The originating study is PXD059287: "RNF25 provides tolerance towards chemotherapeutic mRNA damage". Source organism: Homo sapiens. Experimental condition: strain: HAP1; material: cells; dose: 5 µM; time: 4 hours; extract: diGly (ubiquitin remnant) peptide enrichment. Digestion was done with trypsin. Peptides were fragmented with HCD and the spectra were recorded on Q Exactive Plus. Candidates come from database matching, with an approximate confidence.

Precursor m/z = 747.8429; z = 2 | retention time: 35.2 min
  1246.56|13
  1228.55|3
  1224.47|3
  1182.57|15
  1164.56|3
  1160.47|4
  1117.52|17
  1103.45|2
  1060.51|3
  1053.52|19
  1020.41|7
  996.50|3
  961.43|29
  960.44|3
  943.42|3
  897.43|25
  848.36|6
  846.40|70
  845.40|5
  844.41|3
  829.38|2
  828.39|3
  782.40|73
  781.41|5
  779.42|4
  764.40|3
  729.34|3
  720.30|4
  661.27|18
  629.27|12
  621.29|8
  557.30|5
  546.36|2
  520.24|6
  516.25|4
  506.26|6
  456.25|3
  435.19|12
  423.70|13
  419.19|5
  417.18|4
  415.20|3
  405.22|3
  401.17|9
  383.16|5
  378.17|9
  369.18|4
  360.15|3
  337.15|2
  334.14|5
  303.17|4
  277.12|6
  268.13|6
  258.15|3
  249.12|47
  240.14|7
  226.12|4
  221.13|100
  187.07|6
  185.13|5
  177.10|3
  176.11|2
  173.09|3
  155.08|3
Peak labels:
185.13 y1
187.07 internal-EG
221.13 a2
226.12 internal-PQ
249.12 b2
277.12 internal-FE
334.14 internal-FEG
360.15 b3-H2O
369.18 internal-GVDP
378.17 b3
401.17 internal-EGVD
417.18 b4-H2O
419.19 y3
423.70 y7++
435.19 b4
456.25 y4-CH4SO
516.25 b5-H2O
520.24 y4
557.30 y5-CH4SO
621.29 y5
782.40 y7-CH4SO
828.39 y7-H2O
829.38 y7-NH3
846.40 y7
897.43 y8-CH4SO
943.42 y8-H2O
961.43 y8
996.50 y9-CH4SO
1053.52 y10-CH4SO
1060.51 y9
1117.52 y10
1182.57 y11-CH4SO
1228.55 y11-H2O
1246.56 y11
Putative peptide: TFEGVDPQTTSM[Oxidation]R[Label:13C(6)15N(4)] (99%)
Mods: oxidation on M12 and a heavy SILAC label on R13; Elemental formula: C55[13C]6H97N13[15N]4O24S; Monoisotopic mass: 1493.6696 Da; Precursor error: +1.1 ppm; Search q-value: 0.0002; Source protein: Rab GDP dissociation inhibitor alpha (GDI1, P31150); Position in protein: 157-169; Precursor neutral mass: 1493.671 Da; Residues the ladder does not order: T1-F2, P7-Q8, S11-M12